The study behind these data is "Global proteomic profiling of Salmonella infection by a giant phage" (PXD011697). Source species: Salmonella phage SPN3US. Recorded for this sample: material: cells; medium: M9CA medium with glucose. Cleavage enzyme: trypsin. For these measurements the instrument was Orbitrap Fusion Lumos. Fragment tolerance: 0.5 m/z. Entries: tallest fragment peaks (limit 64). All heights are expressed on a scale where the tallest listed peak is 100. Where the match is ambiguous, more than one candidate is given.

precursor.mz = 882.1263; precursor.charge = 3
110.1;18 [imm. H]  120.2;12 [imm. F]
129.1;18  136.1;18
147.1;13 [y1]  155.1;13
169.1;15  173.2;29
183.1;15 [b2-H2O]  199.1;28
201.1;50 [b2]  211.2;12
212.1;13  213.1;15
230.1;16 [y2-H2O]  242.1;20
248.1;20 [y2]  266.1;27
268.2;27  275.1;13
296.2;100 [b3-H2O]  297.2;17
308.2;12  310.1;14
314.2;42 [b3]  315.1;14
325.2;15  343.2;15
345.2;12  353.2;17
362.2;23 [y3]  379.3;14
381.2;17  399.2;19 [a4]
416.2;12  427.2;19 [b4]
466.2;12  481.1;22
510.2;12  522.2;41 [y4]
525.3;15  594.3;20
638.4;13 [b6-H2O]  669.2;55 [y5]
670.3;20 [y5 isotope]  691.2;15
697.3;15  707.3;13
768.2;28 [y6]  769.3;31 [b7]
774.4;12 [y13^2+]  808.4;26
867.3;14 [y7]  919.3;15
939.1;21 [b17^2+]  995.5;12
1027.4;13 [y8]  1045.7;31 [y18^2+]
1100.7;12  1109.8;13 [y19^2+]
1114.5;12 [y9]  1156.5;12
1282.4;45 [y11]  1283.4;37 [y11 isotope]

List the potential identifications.
ISLLQTLLSQHQPASC(cam)VVFC(cam)NTK, confident